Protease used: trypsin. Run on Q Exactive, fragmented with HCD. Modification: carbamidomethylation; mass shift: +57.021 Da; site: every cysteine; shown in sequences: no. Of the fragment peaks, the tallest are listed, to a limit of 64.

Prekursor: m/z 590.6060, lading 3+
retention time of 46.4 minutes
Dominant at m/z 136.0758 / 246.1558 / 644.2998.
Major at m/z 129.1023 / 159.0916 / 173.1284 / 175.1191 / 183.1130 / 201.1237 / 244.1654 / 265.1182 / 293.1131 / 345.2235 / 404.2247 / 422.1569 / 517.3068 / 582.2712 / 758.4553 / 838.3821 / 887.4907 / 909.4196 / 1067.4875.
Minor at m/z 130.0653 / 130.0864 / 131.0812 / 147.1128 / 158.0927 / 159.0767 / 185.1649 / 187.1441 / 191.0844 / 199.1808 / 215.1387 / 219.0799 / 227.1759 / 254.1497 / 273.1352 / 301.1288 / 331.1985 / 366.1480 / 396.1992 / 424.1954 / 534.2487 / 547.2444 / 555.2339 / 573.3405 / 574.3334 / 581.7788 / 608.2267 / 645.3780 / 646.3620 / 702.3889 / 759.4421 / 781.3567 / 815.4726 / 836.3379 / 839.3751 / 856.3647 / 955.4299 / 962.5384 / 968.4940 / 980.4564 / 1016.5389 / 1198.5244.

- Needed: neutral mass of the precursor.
  In daltons, 1768.796, from (m/z − 1.00728) × 3.

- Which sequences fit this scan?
  #1 LSANWMSAAGHPGEDAR: secure

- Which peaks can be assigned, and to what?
  y6 644.2998
y2 246.1558
y5-H2O++ 265.1182
y1 175.1191
immonium W 159.0916
y11 1067.4875
a3 244.1654
b2-H2O 183.1130
y8 838.3821
a2 173.1284
y9 909.4196
b2 201.1237
y5 547.2444
y12 1198.5244
y11++ 534.2487
y10 980.4564
y7 781.3567
y1-NH3 158.0927
internal NW-CO 273.1352
internal SA 159.0767
internal MS-CO 191.0844
b3-H2O 254.1497
internal SA-CO 131.0812
internal MS 219.0799
internal NW 301.1288

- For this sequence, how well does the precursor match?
  Referenced to the computed m/z of 590.6056, the error is +0.6 ppm.